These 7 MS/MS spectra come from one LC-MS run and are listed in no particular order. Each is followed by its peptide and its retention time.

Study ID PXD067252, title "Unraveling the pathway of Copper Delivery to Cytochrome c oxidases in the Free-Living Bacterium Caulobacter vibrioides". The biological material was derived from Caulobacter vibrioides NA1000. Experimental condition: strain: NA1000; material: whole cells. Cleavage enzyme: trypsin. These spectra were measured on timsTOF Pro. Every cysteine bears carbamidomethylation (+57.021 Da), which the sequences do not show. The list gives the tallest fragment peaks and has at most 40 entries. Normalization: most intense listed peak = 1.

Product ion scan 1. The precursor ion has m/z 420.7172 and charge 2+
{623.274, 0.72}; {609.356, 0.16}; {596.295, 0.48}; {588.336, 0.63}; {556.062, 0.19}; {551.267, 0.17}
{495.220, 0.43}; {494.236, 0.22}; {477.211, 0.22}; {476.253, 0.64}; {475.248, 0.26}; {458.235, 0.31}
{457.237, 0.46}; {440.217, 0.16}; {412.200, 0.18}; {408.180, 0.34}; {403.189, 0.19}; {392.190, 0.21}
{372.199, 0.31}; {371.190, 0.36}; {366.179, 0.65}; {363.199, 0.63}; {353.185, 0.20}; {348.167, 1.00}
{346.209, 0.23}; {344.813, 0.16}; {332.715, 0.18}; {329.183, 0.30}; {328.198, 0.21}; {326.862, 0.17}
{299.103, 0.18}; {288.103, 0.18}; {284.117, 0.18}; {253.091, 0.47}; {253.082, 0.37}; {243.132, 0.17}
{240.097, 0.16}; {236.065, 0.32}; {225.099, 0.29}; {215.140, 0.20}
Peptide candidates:
  DHLEQAK	strong, 90%
Fragment annotation:
346.21 y3
475.25 y4
588.34 y5
363.20 y6(2+)
253.09 b2
366.18 b3
495.22 b4
623.27 b5
328.20 y3-18
329.18 y3-17
457.24 y4-18
348.17 b3-18
477.21 b4-18
225.10 a2
412.20 p-17(2+)
215.14 internal LE-28
243.13 internal LE
371.19 internal LEQ
Eluted at 8.4 min

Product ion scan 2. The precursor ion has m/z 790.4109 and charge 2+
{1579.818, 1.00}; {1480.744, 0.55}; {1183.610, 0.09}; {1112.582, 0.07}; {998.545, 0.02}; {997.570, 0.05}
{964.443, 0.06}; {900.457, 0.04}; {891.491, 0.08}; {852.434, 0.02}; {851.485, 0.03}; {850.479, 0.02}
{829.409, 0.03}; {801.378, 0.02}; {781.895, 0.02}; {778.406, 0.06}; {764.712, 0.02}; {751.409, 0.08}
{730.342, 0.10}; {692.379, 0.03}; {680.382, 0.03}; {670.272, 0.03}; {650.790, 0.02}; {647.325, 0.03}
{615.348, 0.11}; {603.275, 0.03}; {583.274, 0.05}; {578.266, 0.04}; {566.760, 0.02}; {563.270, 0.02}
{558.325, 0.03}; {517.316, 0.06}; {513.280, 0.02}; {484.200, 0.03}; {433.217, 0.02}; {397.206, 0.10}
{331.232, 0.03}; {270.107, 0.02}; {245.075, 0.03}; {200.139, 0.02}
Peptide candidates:
  VPAEADFVAYWIAK	very strong, 99%
Fragment annotation:
331.23 y3
517.32 y4
680.38 y5
751.41 y6
850.48 y7
997.57 y8
1112.58 y9
1183.61 y10
1480.74 y13
397.21 b4
583.27 b6
730.34 b7
829.41 b8
900.46 b9
200.14 y2-18
781.90 p-17(2+)
1579.82 p
Eluted at 45.5 min

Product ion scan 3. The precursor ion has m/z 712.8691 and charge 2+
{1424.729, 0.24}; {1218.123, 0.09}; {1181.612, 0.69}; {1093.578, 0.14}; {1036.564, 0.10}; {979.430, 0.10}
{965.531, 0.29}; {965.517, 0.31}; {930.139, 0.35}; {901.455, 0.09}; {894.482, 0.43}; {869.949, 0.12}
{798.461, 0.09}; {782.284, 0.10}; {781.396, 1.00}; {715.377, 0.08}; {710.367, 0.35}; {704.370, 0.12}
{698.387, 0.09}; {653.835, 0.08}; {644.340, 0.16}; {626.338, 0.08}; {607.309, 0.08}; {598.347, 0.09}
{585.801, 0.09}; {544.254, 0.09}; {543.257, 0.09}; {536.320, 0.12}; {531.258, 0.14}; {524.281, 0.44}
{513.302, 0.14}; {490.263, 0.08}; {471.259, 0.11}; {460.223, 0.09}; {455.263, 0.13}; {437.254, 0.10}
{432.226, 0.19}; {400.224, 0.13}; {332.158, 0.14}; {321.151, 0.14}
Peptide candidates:
  MLSGAALAWSVYR	very strong, 99%
Fragment annotation:
437.25 y3
524.28 y4
710.37 y5
781.40 y6
894.48 y7
965.52 y8
1036.56 y9
1093.58 y10
332.16 b3
460.22 b5
531.26 b6
644.34 b7
715.38 b8
901.46 b9
321.15 y2-17
626.34 b7-18
432.23 a5
1424.73 p
Eluted at 40.7 min

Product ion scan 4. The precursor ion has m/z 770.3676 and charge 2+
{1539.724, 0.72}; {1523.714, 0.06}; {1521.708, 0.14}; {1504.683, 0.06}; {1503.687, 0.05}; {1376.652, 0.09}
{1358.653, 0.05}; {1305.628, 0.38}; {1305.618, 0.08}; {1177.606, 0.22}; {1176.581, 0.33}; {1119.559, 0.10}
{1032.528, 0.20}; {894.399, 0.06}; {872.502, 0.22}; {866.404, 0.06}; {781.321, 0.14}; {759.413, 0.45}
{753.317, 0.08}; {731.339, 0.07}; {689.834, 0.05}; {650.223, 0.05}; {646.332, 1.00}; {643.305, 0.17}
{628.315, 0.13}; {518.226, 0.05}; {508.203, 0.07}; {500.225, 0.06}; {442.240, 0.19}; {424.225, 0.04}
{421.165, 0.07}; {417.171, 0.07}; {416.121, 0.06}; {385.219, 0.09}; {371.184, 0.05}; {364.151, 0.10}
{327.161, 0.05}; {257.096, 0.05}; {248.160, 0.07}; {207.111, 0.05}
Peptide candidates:
  YAEGSCLIGFGHTK	very strong, 99%
Fragment annotation:
248.16 y2
385.22 y3
442.24 y4
646.33 y6
759.41 y7
872.50 y8
1032.53 y9
1119.56 y10
1176.58 y11
1305.63 y12
1376.65 y13
364.15 b3
421.17 b4
508.20 b5
781.32 b7
894.40 b8
424.23 y4-18
628.32 y6-18
1358.65 y13-18
650.22 b6-18
207.11 a2
753.32 a7
866.40 a8
1539.72 p
Eluted at 30.8 min

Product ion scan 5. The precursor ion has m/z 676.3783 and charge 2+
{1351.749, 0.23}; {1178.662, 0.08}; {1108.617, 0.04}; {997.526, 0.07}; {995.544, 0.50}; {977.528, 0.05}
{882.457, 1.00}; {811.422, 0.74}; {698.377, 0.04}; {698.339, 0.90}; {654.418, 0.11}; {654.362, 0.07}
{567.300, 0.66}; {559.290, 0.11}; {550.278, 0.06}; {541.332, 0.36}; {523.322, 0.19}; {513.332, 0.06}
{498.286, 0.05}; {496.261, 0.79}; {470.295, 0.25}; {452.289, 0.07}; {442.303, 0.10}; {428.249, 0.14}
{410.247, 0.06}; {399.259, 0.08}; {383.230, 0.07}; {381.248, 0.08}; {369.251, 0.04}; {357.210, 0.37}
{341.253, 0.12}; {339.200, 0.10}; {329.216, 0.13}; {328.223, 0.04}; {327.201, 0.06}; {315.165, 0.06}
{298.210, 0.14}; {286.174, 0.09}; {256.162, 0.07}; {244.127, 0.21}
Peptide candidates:
  TAALLALMAPSHR	very strong, 99%
Fragment annotation:
496.26 y4
567.30 y5
698.34 y6
811.42 y7
882.46 y8
995.54 y9
1108.62 y10
244.13 b3
357.21 b4
470.30 b5
541.33 b6
654.42 b7
550.28 y5-17
977.53 y9-18
339.20 b4-18
452.29 b5-18
523.32 b6-18
329.22 a4
442.30 a5
1351.75 p
256.16 internal AAL
298.21 internal ALL
369.25 internal AALL
Eluted at 38.7 min

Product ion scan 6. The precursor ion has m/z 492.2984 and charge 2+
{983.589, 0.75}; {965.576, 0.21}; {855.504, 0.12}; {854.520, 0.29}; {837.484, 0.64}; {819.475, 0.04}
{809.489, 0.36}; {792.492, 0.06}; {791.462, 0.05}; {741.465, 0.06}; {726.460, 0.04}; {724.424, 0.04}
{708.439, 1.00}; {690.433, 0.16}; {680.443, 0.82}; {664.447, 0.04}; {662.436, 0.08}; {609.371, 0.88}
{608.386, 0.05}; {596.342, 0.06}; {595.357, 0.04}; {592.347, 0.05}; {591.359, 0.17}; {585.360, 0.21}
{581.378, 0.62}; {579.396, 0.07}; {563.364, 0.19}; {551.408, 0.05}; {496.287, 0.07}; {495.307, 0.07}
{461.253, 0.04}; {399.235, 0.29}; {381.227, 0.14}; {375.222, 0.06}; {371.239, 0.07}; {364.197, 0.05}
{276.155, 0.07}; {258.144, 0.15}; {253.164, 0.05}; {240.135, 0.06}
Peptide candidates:
  ELRPIVEK	very strong, 99%
Fragment annotation:
276.16 y2
375.22 y3
585.36 y5
741.47 y6
399.24 b3
496.29 b4
609.37 b5
708.44 b6
837.48 b7
258.14 y2-18
381.23 b3-18
240.14 b4-17(2+)
591.36 b5-18
592.35 b5-17
690.43 b6-18
819.48 b7-18
581.38 a5
680.44 a6
809.49 a7
983.59 p
Eluted at 21.2 min

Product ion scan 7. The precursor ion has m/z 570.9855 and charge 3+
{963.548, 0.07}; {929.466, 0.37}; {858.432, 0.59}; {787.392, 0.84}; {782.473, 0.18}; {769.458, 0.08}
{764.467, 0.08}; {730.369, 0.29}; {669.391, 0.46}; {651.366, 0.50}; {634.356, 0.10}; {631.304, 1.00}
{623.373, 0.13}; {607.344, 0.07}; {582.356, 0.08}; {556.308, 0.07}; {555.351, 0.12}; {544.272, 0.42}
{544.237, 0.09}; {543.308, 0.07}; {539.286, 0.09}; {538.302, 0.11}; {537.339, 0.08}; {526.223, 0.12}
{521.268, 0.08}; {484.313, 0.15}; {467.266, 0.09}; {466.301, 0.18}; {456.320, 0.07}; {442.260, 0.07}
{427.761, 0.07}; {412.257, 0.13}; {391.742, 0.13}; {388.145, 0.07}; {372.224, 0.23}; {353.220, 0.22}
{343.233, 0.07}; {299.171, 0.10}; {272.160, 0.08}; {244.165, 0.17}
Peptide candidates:
  LASVIANLAAGVSGDGAPK	very strong, 99%
Fragment annotation:
244.17 y2
372.22 y4
544.27 y6
631.30 y7
730.37 y8
787.39 y9
858.43 y10
929.47 y11
272.16 b3
484.31 b5
555.35 b6
669.39 b7
782.47 b8
353.22 b4-18
466.30 b5-18
537.34 b6-18
764.47 b8-18
963.55 b11-18
456.32 a5
299.17 internal IAN
412.26 internal IANL
Eluted at 40.8 min